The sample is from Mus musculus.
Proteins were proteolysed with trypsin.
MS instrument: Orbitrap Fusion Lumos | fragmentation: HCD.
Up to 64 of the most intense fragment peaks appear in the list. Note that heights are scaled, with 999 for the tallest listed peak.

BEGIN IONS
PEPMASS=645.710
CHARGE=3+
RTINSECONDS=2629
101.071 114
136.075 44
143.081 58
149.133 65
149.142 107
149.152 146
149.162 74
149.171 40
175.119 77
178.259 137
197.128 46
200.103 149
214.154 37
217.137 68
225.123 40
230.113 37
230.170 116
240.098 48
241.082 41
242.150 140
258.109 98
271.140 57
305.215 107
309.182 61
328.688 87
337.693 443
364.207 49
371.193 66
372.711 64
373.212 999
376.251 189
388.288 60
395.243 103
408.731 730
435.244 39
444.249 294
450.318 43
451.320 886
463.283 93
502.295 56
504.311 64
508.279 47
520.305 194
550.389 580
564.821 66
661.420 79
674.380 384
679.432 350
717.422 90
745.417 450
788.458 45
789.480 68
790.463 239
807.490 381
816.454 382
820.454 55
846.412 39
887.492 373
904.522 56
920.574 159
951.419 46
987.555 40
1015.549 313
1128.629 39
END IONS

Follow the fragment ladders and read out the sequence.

The precursor's neutral mass is 1934.108 Da, given m/z 645.710 and charge 3+.

The y ions, taken from the C-terminus, build up from water plus a proton (19.018):
y1 451.320: +432.302 = K(+304.21)
y2 550.389: +99.069 = V
y3 679.432: +129.043 = E
y4 807.490: +128.058 = Q
y5 920.574: +113.084 = L/I
Delta mass, final y ion to intact peptide (MH+): 1014.54 = a gap that this step does not resolve

Reading the b ions from the N-terminus, with a proton (1.007) as the start:
b1 376.251: +375.244 = A with the terminal +304.21
b2 463.283: +87.032 = S
b3 520.305: +57.022 = G
b5 674.380: +154.075 = a gap (could be G + P, in either order)
b6 745.417: +71.037 = A
b7 816.454: +71.037 = A
b8 887.492: +71.038 = A
b9 1015.549: +128.057 = Q
b10 1128.629: +113.080 = L/I

These singly charged ions give only part of the sequence: (+304.21)-ASG[154.075]AAAQLQEVK(+304.21). Mass does not tell L from I, so L stands for either.

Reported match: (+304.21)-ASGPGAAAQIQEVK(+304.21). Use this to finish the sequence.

The gap of 154.075 is PG, calculated 154.074.
The whole peptide comes to 1934.108 Da, against 1934.108 measured.

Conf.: 0.99
Annotated peaks:
m/z 451.320: y1
m/z 550.389: y2
m/z 745.417: b6
m/z 674.380: b5
m/z 816.454: b7
m/z 807.490: y4
m/z 887.492: b8
m/z 679.432: y3
m/z 1015.549: b9
m/z 790.463: y4-NH3
m/z 520.305: b3
m/z 376.251: b1
m/z 920.574: y5
m/z 200.103: int AQ
m/z 242.150: int QI
m/z 101.071: Q immonium
m/z 305.215: cleaved tag
m/z 395.243: y4-H2O++
m/z 258.109: int QE
m/z 463.283: b2
m/z 717.422: a6
m/z 661.420: y3-H2O
m/z 789.480: y4-H2O
m/z 371.193: int IQE
m/z 143.081: int AA
m/z 271.140: int AAQ
m/z 502.295: b3-H2O
m/z 240.098: int QE-H2O
m/z 788.458: a7
m/z 987.555: a9
m/z 1128.629: b10
m/z 230.113: int QE-CO
m/z 214.154: int QI-CO